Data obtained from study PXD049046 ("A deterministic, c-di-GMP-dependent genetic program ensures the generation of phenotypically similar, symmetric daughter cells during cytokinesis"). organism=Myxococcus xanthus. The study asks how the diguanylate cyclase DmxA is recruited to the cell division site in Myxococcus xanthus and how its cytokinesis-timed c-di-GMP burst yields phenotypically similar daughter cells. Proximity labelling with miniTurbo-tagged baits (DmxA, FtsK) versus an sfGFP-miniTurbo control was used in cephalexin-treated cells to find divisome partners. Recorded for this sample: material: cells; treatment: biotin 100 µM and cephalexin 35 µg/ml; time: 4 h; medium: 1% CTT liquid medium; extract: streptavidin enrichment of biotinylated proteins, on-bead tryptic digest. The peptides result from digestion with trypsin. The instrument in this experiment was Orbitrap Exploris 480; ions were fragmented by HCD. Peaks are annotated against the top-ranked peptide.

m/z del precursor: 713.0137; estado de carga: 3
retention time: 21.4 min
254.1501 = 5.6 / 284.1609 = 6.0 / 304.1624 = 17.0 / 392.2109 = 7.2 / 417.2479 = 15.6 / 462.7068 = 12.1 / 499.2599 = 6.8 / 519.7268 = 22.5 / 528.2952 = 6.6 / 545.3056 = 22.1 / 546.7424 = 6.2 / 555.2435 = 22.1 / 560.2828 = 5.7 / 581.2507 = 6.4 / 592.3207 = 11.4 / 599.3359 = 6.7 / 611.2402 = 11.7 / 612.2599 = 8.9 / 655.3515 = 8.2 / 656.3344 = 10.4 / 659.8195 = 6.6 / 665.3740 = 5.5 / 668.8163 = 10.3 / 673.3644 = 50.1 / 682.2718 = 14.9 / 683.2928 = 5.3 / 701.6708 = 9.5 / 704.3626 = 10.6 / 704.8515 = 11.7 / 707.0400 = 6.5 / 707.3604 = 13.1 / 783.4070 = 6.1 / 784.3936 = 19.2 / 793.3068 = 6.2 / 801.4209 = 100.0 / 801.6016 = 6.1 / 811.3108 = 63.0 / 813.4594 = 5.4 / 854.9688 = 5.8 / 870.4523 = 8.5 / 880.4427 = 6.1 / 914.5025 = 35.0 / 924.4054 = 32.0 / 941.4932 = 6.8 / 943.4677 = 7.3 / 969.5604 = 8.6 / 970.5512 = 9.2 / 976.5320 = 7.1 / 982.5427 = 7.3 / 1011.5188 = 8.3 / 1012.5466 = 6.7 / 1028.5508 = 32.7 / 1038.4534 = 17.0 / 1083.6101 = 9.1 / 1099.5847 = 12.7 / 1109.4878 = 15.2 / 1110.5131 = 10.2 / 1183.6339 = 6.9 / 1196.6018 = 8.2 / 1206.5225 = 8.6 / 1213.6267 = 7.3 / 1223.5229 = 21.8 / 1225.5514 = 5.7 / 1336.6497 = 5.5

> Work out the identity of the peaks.
304.1624 = y2 +ER; 417.2479 = y3 +L; 545.3056 = y4 +Q; 673.3644 = y5 +Q; 801.4209 = y6 +Q; 914.5025 = y7 +I; 1028.5508 = y8 +N; 1099.5847 = y9 +A; 1213.6267 = y10 +N; 611.2402 = b5; 682.2718 = b6 +A; 811.3108 = b7 +E; 924.4054 = b8 +L; 462.7068 = b8++; 1038.4534 = b9 +N; 519.7268 = b9++; 1109.4878 = b10 +A; 555.2435 = b10++; 1223.5229 = b11 +N; 612.2599 = b11++; 668.8163 = b12++ +I; 655.3515 = y5-H2O; 656.3344 = y5-NH3; 783.4070 = y6-H2O; 784.3936 = y6-NH3; 392.2109 = y6-H2O++; 1011.5188 = y8-NH3; 1196.6018 = y10-NH3; 793.3068 = b7-H2O; 546.7424 = b10-NH3++; 1206.5225 = b11-NH3

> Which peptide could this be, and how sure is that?
1) NEHTEAELNANIQQQLER | secure

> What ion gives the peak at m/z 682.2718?
The peak at m/z 682.2718 belongs to b6, i.e. the first 6 residues (NEHTEA), charge 1+.

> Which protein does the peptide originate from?
Adventurous-gliding motility protein Z (aglZ, Q1D823), residues 517 to 534.

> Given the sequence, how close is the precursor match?
Against the calculated m/z of 713.0138, the error is -0.1 ppm.

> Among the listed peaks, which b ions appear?
b5, b6, b7, b8, b9, b10, b11 and b12.